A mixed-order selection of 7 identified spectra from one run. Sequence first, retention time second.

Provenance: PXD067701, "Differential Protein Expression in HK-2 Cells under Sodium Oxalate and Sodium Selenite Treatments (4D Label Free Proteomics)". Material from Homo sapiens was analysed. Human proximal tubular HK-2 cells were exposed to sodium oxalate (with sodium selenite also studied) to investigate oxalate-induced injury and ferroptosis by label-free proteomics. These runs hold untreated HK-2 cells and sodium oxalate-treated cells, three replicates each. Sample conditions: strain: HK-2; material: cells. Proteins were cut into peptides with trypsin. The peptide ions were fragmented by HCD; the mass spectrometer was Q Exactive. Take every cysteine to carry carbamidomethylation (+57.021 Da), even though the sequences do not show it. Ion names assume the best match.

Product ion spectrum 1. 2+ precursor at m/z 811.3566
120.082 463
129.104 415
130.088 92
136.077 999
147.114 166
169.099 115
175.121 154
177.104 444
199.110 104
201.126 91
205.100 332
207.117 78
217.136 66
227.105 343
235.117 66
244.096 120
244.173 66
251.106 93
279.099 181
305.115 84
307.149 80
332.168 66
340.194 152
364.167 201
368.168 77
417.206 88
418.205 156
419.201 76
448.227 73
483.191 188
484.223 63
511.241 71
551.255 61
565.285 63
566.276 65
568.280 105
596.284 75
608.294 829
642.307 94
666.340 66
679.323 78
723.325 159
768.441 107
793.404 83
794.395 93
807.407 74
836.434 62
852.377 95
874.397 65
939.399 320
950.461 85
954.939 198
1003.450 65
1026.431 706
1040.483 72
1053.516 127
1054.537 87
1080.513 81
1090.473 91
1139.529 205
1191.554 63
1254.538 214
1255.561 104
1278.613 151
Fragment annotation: 120.082 -> immonium F | 129.104 -> y1-H2O | 130.088 -> y1-NH3 | 136.077 -> immonium Y | 147.114 -> y1 | 177.104 -> a2 | 201.126 -> internal-LS | 205.100 -> b2 | 251.106 -> internal-YD-CO | 279.099 -> internal-YD | 307.149 -> y2 | 364.167 -> y3 | 368.168 -> b3 | 417.206 -> internal-LSSE | 483.191 -> b4 | 511.241 -> y4 | 568.280 -> a5 | 596.284 -> b5 | 608.294 -> y5 | 723.325 -> y6 | 852.377 -> y7 | 939.399 -> y8 | 1026.431 -> y9 | 1139.529 -> y10 | 1254.538 -> y11
Proposed sequence: GFYDLSSEDPFGCK, 99%
Eluted at 73.1 min

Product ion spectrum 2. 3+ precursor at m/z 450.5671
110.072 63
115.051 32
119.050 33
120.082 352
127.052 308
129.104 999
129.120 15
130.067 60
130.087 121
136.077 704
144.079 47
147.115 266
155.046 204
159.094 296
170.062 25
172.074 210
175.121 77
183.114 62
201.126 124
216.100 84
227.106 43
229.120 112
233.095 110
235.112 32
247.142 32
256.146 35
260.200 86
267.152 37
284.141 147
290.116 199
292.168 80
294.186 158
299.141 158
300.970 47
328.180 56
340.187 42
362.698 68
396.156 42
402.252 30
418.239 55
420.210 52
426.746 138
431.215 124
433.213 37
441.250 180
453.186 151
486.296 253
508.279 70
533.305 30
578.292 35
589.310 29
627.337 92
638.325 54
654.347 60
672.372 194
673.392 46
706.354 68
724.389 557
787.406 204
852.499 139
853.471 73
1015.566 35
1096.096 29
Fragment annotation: 120.082 -> immonium F | 129.104 -> y1-H2O | 130.087 -> y1-NH3 | 136.077 -> immonium Y | 144.079 -> a2 | 147.115 -> y1 | 155.046 -> b2-NH3 | 159.094 -> immonium W | 172.074 -> b2 | 256.146 -> internal-PW-CO | 284.141 -> internal-PW | 292.168 -> internal-YK | 294.186 -> y2 | 362.698 -> y5++ | 418.239 -> y6-NH3++ | 426.746 -> y6++ | 431.215 -> internal-PWF | 441.250 -> y3 | 508.279 -> y7++ | 627.337 -> y4 | 638.325 -> y9-NH3++ | 724.389 -> y5
Proposed sequence: GNYYKPWFFK, 99%
Eluted at 53.5 min

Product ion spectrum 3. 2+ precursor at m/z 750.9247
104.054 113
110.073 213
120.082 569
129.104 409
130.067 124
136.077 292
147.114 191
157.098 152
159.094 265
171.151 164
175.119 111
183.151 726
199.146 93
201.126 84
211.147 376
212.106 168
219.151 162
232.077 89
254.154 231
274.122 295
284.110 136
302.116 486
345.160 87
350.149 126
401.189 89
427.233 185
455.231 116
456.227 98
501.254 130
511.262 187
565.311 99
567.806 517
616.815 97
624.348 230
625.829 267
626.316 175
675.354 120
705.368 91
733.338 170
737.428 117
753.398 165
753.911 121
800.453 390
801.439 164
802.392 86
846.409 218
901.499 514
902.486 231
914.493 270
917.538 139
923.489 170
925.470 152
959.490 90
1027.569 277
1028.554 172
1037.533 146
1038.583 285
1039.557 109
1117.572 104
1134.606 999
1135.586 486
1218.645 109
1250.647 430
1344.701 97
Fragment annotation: 129.104 -> a2 | 136.077 -> immonium Y | 147.114 -> y1 | 157.098 -> b2 | 159.094 -> immonium W | 254.154 -> b3 | 511.262 -> y4 | 567.806 -> y9++ | 624.348 -> y10++ | 737.428 -> y6 | 1117.572 -> y9-NH3 | 1134.606 -> y9
Proposed sequence: GVPLPNWLINSYK, 99%
Eluted at 115.6 min

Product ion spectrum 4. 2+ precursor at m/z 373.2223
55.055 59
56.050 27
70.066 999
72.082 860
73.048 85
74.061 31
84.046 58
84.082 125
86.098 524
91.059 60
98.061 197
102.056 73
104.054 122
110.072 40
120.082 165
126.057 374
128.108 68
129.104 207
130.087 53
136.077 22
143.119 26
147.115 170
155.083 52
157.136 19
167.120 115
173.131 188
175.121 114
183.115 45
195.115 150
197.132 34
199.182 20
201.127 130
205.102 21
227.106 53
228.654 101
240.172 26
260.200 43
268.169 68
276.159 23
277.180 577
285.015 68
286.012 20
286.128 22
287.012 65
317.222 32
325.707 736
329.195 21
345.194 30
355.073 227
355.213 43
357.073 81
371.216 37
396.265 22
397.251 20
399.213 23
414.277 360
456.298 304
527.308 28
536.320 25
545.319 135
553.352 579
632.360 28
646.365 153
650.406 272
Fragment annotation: 70.066 -> immonium P | 72.082 -> immonium V | 74.061 -> immonium T | 84.082 -> immonium K-NH3 | 86.098 -> immonium L/I | 104.054 -> immonium M | 129.104 -> y1-H2O | 130.087 -> y1-NH3 | 147.115 -> y1 | 155.083 -> internal-PG | 173.131 -> a2 | 183.115 -> b2-H2O | 201.127 -> b2 | 260.200 -> y2 | 268.169 -> internal-PGI | 286.128 -> internal-MPG | 317.222 -> y3 | 396.265 -> y4-H2O | 397.251 -> y4-NH3 | 399.213 -> internal-MPGI | 414.277 -> y4 | 545.319 -> y5 | 646.365 -> y6
Proposed sequence: VTMPGIK, 99%
Eluted at 23.3 min

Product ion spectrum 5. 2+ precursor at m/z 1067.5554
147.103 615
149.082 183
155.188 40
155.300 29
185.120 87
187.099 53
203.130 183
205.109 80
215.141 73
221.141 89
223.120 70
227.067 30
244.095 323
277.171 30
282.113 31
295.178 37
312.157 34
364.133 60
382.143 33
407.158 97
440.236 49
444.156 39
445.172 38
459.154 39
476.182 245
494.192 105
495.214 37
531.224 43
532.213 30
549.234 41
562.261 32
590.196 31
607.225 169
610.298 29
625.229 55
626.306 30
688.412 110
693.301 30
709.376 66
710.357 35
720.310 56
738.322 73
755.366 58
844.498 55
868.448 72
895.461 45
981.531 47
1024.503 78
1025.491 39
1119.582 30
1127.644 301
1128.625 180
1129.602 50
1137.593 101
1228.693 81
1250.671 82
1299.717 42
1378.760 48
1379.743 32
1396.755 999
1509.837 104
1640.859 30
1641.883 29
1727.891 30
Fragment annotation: 227.067 -> b2-NH3 | 244.095 -> b2 | 364.133 -> internal-YSM-H2O | 382.143 -> internal-YSM | 407.158 -> b3 | 476.182 -> b4-H2O | 494.192 -> b4 | 607.225 -> b5-H2O | 610.298 -> internal-PATPWG | 625.229 -> b5 | 688.412 -> y5 | 720.310 -> b6-H2O | 738.322 -> b6 | 844.498 -> y7 | 1127.644 -> y9 | 1228.693 -> y10 | 1299.717 -> y11 | 1378.760 -> y12-H2O | 1379.743 -> y12-NH3 | 1396.755 -> y12 | 1509.837 -> y13 | 1640.859 -> y14 | 1727.891 -> y15
Proposed sequence: DQYSMLPATPWGVWEIIK, 99%
Eluted at 143.8 min

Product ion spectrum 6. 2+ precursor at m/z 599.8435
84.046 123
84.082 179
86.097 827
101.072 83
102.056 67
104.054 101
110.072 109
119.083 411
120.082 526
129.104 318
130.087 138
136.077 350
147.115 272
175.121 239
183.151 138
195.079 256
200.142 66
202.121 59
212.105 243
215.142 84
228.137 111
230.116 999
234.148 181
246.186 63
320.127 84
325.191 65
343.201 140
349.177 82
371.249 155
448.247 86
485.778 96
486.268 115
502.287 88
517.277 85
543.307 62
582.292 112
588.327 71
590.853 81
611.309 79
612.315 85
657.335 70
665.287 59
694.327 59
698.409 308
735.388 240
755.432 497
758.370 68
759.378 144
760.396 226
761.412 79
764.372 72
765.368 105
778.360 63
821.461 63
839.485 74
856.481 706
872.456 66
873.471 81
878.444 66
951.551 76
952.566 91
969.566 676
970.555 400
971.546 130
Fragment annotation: 84.046 -> immonium Q-NH3 | 86.097 -> immonium L/I | 101.072 -> immonium Q | 104.054 -> immonium M | 175.121 -> y1 | 202.121 -> a2 | 212.105 -> b2-H2O | 215.142 -> internal-LT | 230.116 -> b2 | 325.191 -> b3-H2O | 343.201 -> b3 | 371.249 -> y3 | 502.287 -> y4 | 698.409 -> y6 | 755.432 -> y7 | 856.481 -> y8 | 951.551 -> y9-H2O | 969.566 -> y9
Proposed sequence: TQLTGPVMPVR, 99%
Eluted at 37.2 min

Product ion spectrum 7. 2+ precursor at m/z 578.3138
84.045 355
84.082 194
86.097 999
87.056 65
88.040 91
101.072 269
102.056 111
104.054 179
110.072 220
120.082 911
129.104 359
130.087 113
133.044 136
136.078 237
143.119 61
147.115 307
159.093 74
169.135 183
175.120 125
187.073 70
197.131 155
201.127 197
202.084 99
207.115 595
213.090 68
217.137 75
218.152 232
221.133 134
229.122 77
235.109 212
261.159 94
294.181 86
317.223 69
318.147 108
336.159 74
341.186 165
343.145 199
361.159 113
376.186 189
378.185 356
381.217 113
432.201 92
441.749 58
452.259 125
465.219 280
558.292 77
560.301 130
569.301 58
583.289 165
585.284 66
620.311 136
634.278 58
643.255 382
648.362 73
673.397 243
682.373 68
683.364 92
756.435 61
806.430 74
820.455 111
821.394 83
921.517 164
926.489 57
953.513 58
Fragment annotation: 84.045 -> immonium E-H2O | 84.082 -> immonium K-NH3 | 102.056 -> immonium E | 120.082 -> immonium F | 129.104 -> y1-H2O | 130.087 -> y1-NH3 | 147.115 -> y1 | 201.127 -> y2-NH3 | 207.115 -> a2 | 218.152 -> y2 | 235.109 -> b2 | 317.223 -> y3 | 318.147 -> b3-H2O | 336.159 -> b3 | 452.259 -> y9-H2O++ | 465.219 -> b4-H2O | 569.301 -> parent-H2O++ | 673.397 -> y7 | 820.455 -> y8 | 821.394 -> b8-H2O | 921.517 -> y9
Proposed sequence: SFTFGAEVVAK, 99%
Eluted at 49.7 min